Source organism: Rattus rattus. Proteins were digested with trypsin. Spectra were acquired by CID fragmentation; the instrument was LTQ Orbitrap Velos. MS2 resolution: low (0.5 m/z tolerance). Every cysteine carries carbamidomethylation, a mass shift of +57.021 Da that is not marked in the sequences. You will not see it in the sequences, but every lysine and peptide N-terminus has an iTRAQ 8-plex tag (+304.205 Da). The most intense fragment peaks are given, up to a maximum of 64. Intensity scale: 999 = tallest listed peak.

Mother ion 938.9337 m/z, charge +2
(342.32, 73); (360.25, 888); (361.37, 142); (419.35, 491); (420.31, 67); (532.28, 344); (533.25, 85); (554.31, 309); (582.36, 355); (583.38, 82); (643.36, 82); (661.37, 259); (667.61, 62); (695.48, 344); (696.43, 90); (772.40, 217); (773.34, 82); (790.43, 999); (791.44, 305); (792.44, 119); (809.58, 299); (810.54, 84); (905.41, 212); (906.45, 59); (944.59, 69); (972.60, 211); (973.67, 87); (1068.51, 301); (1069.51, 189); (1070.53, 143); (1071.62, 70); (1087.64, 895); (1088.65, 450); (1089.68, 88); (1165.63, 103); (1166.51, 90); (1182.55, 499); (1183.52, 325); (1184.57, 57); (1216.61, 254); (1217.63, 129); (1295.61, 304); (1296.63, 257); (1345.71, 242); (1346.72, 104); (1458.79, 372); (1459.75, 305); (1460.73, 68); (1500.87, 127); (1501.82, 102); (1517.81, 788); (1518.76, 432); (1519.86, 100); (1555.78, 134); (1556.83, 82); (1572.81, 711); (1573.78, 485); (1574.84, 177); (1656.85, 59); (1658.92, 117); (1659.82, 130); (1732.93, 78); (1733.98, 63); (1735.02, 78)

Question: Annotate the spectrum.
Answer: 360.25 is y3 +QGR; 532.28 is y5 +GD; 661.37 is y6 +E; 790.43 is y7 +E; 905.41 is y8 +D; 1068.51 is y9 +Y; 1182.55 is y10 +N; 1295.61 is y11 +L; 1458.79 is y12 +Y; 419.35 is b1 +N; 582.36 is b2 +Y; 695.48 is b3 +L; 809.58 is b4 +N; 972.60 is b5 +Y; 1087.64 is b6 +D; 1216.61 is b7 +E; 1345.71 is b8 +E; 1517.81 is b10 +GD; 342.32 is y3-H2O; 643.36 is y6-H2O; 772.40 is y7-H2O; 554.31 is a2; 667.61 is a3; 944.59 is a5; 361.37 is y3 iso1; 420.31 is b1 iso1; 533.25 is y5 iso1; 583.38 is b2 iso1; 696.43 is b3 iso1; 773.34 is y7-H2O iso1; 791.44 is y7 iso1; 810.54 is b4 iso1; 906.45 is y8 iso1; 973.67 is b5 iso1; 1069.51 is y9 iso1; 1088.65 is b6 iso1; 1183.52 is y10 iso1; 1217.63 is b7 iso1; 1296.63 is y11 iso1; 1346.72 is b8 iso1; 1459.75 is y12 iso1; 1518.76 is b10 iso1

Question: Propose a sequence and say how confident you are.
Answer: NYLNYDEEGDQGR
Confidence: 99%

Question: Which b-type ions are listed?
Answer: b1, b2, b3, b4, b5, b6, b7, b8 and b10.

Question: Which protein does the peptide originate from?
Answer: Secretogranin-1 (Chgb, O35314, Rattus norvegicus), residues 465 to 477.

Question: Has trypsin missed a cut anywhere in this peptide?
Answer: No, none.